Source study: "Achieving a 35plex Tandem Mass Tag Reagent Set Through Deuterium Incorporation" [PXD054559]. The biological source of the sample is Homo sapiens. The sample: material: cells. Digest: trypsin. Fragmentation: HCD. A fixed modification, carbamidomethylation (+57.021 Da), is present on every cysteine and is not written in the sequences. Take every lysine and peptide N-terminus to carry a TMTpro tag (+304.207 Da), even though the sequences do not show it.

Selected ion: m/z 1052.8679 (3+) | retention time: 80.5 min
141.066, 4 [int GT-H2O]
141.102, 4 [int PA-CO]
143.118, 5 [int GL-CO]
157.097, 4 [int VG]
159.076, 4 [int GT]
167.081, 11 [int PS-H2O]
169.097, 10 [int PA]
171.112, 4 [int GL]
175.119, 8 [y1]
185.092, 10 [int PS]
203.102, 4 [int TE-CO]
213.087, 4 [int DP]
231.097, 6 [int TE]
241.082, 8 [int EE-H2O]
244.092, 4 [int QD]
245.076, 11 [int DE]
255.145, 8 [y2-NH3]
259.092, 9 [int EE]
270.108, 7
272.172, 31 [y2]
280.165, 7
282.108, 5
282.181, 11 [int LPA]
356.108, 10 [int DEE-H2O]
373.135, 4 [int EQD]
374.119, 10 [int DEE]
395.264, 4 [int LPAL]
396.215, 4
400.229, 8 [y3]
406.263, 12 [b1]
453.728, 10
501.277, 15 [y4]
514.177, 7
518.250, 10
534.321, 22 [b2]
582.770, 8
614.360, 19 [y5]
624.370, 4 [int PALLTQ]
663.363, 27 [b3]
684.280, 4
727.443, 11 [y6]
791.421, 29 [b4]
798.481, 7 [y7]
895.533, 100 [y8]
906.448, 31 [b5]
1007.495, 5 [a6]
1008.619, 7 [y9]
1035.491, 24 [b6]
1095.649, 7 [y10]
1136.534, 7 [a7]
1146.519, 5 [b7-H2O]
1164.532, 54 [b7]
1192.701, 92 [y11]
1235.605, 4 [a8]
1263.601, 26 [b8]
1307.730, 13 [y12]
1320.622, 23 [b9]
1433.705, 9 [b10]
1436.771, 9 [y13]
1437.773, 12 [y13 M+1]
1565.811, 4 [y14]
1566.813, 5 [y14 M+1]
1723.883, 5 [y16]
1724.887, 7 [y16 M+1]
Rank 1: TQEQDEEVGLGTEEDPSLPALLTQPR
Estimated probability: 99%
Elemental formula: C128[13C]7H219N33[15N]2O51
Backbone bonds with an ion: 24 of 25
Protein match: DNA-directed RNA polymerase I subunit RPA1 (POLR1A, O95602)
Taxon: Homo sapiens
Order taken from the database: G11-T12